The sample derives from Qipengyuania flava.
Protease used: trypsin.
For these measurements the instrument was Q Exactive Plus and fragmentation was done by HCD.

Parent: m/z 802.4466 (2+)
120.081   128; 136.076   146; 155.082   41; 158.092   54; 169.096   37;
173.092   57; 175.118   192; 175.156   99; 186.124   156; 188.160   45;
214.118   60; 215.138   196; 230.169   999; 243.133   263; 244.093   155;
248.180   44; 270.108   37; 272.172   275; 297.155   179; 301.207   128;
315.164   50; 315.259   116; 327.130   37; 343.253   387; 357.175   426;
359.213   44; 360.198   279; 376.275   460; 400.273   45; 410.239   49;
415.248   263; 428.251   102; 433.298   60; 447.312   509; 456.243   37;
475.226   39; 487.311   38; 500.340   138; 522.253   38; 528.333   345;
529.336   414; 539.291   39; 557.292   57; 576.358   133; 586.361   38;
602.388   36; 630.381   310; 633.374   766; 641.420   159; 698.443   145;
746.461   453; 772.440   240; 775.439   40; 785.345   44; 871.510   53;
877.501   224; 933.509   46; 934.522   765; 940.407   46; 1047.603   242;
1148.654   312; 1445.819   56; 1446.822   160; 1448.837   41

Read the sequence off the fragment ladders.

Given a precursor m/z of 802.4466 and a charge of 2+, the neutral mass equals 1602.879 Da.

y series, read from the C-terminus, beginning at water plus a proton (19.018):
y1 376.275: +357.257 = K(+229.16)
y2 447.312: +71.037 = A
y3 576.358: +129.046 = E
y4 633.374: +57.016 = G
y5 746.461: +113.087 = L/I
y6 877.501: +131.040 = M
y7 934.522: +57.021 = G
y8 1047.603: +113.081 = L/I
y9 1148.654: +101.051 = T
Beyond the last y ion, up to the whole peptide (MH+): 455.23 = a gap, left open

b ions, from the N-terminus, starting at a proton (1.007):
b2 243.133: +242.126 = a gap that could be E + L/I
b3 357.175: +114.042 = N
b4 456.243: +99.068 = V
b5 557.292: +101.049 = T

Reading, N- to C-terminus: (242.126 Da)NVTLGMLGEAK[TMT6plex] (unresolved stretches are given as masses). Any L could be I.

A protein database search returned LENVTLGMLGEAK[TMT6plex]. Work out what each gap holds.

242.126 Da is LE, whose residues add up to 242.127.
Calculated mass 1602.885 Da; observed 1602.879 Da.

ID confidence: 99%
Fragment matches: int NV-CO at 186.124, int NV at 214.118, a2 at 215.138, intact tag at 230.169, b2 at 243.133, int EN at 244.093, int NVT-H2O at 297.155, int NVT at 315.164, b3 at 357.175, y1 at 376.275, a4 at 428.251, y2 at 447.312, b4 at 456.243, b5 at 557.292, y3 at 576.358, y4 at 633.374, y5 at 746.461, y6 at 877.501, y7 at 934.522, y8 at 1047.603, y9 at 1148.654